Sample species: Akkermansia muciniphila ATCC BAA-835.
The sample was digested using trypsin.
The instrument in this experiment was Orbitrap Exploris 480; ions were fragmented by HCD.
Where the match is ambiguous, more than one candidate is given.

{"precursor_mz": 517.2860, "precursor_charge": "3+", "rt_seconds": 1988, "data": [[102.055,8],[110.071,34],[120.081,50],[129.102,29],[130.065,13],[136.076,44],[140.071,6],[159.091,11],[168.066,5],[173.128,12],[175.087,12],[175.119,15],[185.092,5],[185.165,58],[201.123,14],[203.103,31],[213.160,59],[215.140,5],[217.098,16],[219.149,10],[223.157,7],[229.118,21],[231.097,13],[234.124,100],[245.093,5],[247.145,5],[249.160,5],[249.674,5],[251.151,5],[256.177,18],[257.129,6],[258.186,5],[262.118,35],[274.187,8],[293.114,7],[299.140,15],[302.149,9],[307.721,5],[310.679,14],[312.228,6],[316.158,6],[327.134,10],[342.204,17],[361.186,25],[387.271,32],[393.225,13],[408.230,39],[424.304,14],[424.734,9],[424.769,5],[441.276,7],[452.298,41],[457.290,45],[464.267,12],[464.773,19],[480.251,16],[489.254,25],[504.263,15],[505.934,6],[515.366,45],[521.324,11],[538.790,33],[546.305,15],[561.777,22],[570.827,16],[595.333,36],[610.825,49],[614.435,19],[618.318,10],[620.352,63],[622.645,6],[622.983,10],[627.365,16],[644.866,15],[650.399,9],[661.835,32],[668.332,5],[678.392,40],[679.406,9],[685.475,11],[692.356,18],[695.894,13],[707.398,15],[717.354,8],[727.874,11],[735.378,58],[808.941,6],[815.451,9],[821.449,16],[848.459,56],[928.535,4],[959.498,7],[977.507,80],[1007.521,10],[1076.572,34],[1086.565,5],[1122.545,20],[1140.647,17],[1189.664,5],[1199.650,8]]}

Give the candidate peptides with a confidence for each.
NFVLVELDYPRGK
Reliability: 0.99

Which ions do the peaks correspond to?
102.055 [imm(E)] | 120.081 [imm(F)] | 129.102 [y1-H2O] | 136.076 [imm(Y)] | 234.124 [a2] | 245.093 [b2-NH3] | 262.118 [b2] | 310.679 [y5^2] | 312.228 [internal-VLV] | 342.204 [internal-LVE] | 361.186 [b3] | 424.734 [y7^2] | 457.290 [y4] | 480.251 [y8-H2O^2] | 489.254 [y8^2] | 538.790 [y9^2] | 595.333 [y10^2] | 620.352 [y5] | 644.866 [y11^2] | 735.378 [y6] | 848.459 [y7] | 959.498 [y8-H2O] | 977.507 [y8] | 1076.572 [y9] | 1189.664 [y10]
Likely co-fragmented peptide: RVPVPEHIYEYAVKLVR [z=4] - 175.119 [y1] | 256.177 [b2] | 274.187 [y2] | 387.271 [y3] | 452.298 [b4] | 515.366 [y4] | 614.435 [y5] | 678.392 [b6] | 685.475 [y6] | 815.451 [b7] | 928.535 [b8] | 1140.647 [y9]